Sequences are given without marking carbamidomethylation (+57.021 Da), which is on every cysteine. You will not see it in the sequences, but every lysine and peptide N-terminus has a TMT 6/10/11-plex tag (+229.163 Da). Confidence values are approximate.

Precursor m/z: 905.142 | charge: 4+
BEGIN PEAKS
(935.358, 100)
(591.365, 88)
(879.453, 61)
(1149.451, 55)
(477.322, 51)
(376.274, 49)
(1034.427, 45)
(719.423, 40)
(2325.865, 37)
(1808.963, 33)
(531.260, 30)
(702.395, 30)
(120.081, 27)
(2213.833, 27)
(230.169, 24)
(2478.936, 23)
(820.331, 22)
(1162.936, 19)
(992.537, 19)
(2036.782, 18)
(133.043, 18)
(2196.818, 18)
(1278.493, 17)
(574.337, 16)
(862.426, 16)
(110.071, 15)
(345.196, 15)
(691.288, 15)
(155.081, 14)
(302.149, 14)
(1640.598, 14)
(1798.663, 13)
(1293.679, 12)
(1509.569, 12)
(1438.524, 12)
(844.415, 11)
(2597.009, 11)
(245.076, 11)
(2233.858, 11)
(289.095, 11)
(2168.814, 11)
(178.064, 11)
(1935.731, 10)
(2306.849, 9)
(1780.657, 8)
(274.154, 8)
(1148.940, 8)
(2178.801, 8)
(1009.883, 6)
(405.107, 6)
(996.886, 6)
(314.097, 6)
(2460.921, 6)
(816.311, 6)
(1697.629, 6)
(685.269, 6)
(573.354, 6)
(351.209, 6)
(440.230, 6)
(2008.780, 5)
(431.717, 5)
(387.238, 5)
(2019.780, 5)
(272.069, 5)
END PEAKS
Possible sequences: {"DGECEDVDECAMGTHTCQPGFLCQNTK": 0.99}
Modifications: only the fixed ones
Molecular formula: C140[13C]8H231N39[15N]2O54S5
Calculated mass: 3616.5403 Da
Explained intensity: 84%
From protein: Fibulin-2 (FBLN2, P98095)
Species: Homo sapiens
Peak labels: Imm-H at 110.071 | Imm-F at 120.081 | Imm-C(cam) at 133.043 | int. PG at 155.081 | whole tag at 230.169 | int. ED at 245.076 | int. CQ at 289.095 | int. PGF at 302.149 | b1 at 345.196 | y4-H2O++ at 351.209 | y1 at 376.274 | int. CED at 405.107 | y5-NH3++ at 431.717 | y5++ at 440.230 | y2 at 477.322 | b3 at 531.260 | y3-H2O at 573.354 | y3-NH3 at 574.337 | y3 at 591.365 | b4 at 691.288 | y4-NH3 at 702.395 | y4 at 719.423 | b5 at 820.331 | y5-NH3 at 862.426 | y5 at 879.453 | b6 at 935.358 | y6 at 992.537 | b16-H2O++ at 1009.883 | b7 at 1034.427 | b8 at 1149.451 | b18++ at 1162.936 | b9 at 1278.493 | y9 at 1293.679 | b10 at 1438.524 | b11 at 1509.569 | b12 at 1640.598 | b13 at 1697.629 | b14-H2O at 1780.657 | b14 at 1798.663 | b15 at 1935.731 | a16 at 2008.780 | b16 at 2036.782 | a17 at 2168.814 | b17-H2O at 2178.801 | b17 at 2196.818 | b18-H2O at 2306.849 | b20-H2O at 2460.921 | b20 at 2478.936

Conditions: Sample origin: Homo sapiens. Sample details: strain: hiPSC-derived retinal pigment epithelium (from IMR-90 fibroblast iPSCs); material: cells. The proteins were cleaved with trypsin. Acquisition instrument: Q Exactive. Processing: isotope clusters collapsed and converted to charge 1; other peaks left as measured.